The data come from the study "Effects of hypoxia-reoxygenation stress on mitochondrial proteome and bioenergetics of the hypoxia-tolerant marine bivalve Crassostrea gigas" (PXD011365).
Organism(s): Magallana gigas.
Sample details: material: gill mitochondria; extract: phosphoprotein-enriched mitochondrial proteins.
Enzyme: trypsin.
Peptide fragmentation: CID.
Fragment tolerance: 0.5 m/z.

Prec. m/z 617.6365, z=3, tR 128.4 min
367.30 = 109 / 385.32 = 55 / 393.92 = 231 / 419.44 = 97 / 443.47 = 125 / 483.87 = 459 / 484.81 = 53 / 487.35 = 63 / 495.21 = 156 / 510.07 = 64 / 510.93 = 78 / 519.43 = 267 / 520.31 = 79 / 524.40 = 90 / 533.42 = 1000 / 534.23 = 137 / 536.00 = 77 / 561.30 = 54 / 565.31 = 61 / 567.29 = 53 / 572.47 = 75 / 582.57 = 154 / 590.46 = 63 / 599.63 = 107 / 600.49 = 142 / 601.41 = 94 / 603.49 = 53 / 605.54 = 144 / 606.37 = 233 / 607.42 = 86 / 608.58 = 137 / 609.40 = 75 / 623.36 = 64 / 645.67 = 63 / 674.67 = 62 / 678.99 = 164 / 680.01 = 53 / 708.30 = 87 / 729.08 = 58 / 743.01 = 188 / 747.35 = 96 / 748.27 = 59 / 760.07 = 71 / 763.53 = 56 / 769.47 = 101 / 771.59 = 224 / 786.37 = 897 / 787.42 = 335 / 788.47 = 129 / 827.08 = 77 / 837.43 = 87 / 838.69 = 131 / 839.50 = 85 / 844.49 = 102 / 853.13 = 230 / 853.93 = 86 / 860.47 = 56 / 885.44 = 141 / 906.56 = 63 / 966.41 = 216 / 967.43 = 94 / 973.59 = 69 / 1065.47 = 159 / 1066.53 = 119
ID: (cam)-FKDIFEEVYQQGYK 45%; else FKD(cam)IFEEVYQQGYK 15%; else FK(cam)DIFEEVYQQGYK 10%
The peaks do not settle the modification site.
Labelled peaks under the best match:
367.30 = 109 <y3> / 385.32 = 55 <none> / 393.92 = 231 <y6(2+)> / 419.44 = 97 <b6(2+)> / 443.47 = 125 <y7(2+)> / 483.87 = 459 <b7(2+)> / 484.81 = 53 <none> / 487.35 = 63 <none> / 495.21 = 156 <y4> / 510.07 = 64 <none> / 510.93 = 78 <none> / 519.43 = 267 <none> / 520.31 = 79 <none> / 524.40 = 90 <b8-H2O(2+)> / 533.42 = 1000 <b8(2+)> / 534.23 = 137 <none> / 536.00 = 77 <none> / 561.30 = 54 <b4> / 565.31 = 61 <none> / 567.29 = 53 <none> / 572.47 = 75 <y9(2+)> / 582.57 = 154 <none> / 590.46 = 63 <none> / 599.63 = 107 <none> / 600.49 = 142 <none> / 601.41 = 94 <none> / 603.49 = 53 <none> / 605.54 = 144 <none> / 606.37 = 233 <none> / 607.42 = 86 <none> / 608.58 = 137 <none> / 609.40 = 75 <none> / 623.36 = 64 <y5> / 645.67 = 63 <none> / 674.67 = 62 <none> / 678.99 = 164 <b10(2+)> / 680.01 = 53 <none> / 708.30 = 87 <b5> / 729.08 = 58 <none> / 743.01 = 188 <b11(2+)> / 747.35 = 96 <none> / 748.27 = 59 <none> / 760.07 = 71 <y12(2+)> / 763.53 = 56 <none> / 769.47 = 101 <none> / 771.59 = 224 <b12(2+)> / 786.37 = 897 <y6> / 787.42 = 335 <y6 iso1> / 788.47 = 129 <none> / 827.08 = 77 <none> / 837.43 = 87 <b6> / 838.69 = 131 <none> / 839.50 = 85 <none> / 844.49 = 102 <none> / 853.13 = 230 <b13(2+)> / 853.93 = 86 <none> / 860.47 = 56 <none> / 885.44 = 141 <y7> / 906.56 = 63 <none> / 966.41 = 216 <b7> / 967.43 = 94 <b7 iso1> / 973.59 = 69 <none> / 1065.47 = 159 <b8> / 1066.53 = 119 <b8 iso1>